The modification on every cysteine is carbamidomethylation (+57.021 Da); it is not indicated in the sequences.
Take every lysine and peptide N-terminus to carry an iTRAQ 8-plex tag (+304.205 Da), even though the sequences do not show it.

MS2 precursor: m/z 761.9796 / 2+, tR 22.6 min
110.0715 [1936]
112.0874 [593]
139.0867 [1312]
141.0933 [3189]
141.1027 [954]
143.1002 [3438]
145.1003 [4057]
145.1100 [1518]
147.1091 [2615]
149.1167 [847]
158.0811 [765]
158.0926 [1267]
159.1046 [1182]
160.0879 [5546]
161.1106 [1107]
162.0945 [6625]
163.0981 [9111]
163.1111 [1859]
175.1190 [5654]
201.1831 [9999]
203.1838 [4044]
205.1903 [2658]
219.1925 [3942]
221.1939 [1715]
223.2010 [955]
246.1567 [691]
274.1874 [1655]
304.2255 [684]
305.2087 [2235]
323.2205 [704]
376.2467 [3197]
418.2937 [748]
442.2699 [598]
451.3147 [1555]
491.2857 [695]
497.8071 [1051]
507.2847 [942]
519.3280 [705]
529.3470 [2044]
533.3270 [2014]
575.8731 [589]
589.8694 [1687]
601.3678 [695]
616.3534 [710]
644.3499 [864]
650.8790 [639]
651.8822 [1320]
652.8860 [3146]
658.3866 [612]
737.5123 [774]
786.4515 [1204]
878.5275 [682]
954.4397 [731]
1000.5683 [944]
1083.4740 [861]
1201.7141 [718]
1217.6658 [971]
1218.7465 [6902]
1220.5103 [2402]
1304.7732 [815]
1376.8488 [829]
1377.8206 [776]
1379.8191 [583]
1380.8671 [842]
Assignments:
  175.1190 y1
  529.3470 y5
  533.3270 b4^2+
  589.8694 b5^2+
  158.0926 y1-NH3
  786.4515 y7
  737.5123 b1
  246.1567 y2
  658.3866 y6
  112.0874 immonium R-NH3
Possible peptides:
1) KQEALVAR	very likely
Modified residues: only the fixed ones; Error: -0.4 ppm; Share of listed intensity explained: 13%; Bond coverage: 7 of 7; Protein match: Spectrin alpha chain, non-erythrocytic 1 (SPTAN1, Q13813); Position in protein: 758-765; Neutral mass: 1521.945 Da; Stretches of unproven order: none

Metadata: Organism(s): Homo sapiens. Digested with trypsin. What were the spectra measured on? Q Exactive.